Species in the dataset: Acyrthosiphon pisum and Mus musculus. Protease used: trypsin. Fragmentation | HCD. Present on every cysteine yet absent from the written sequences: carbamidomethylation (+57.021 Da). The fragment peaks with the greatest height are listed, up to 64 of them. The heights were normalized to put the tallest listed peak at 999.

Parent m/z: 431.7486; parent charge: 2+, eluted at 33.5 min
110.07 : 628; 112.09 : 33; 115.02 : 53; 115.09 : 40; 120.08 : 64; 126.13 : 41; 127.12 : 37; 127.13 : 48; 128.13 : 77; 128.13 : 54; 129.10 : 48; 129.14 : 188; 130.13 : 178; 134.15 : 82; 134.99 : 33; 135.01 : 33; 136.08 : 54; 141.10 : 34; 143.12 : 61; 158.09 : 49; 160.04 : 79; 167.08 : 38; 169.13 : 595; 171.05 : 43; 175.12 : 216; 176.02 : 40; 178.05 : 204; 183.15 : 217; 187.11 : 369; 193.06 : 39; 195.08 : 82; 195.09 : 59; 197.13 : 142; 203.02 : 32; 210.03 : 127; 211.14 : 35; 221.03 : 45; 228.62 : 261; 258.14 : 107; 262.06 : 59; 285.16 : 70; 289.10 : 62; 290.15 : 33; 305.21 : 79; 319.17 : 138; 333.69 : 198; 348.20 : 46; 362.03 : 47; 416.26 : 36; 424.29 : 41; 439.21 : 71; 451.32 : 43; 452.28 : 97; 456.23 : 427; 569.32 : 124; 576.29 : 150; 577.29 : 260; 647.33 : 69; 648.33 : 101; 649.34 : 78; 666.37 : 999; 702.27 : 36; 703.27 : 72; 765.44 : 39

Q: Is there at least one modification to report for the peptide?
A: No modifications to list.

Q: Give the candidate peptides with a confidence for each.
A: PVPIHGSR (99%)

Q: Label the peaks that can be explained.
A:
mz,ion
666.37,y6
110.07,imm H
169.13,a2
456.23,y4
228.62,y4(2+)
183.15,PI-CO internal
175.12,y1
333.69,y6(2+)
197.13,b2
319.17,y3
569.32,y5
649.34,y6-NH3
439.21,y4-NH3
285.16,y5(2+)
195.09,HG internal
158.09,y1-NH3
348.20,PIH internal
765.44,y7
211.14,PI internal
112.09,imm R-NH3

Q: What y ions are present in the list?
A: y1, y3, y4, y5, y6 and y7.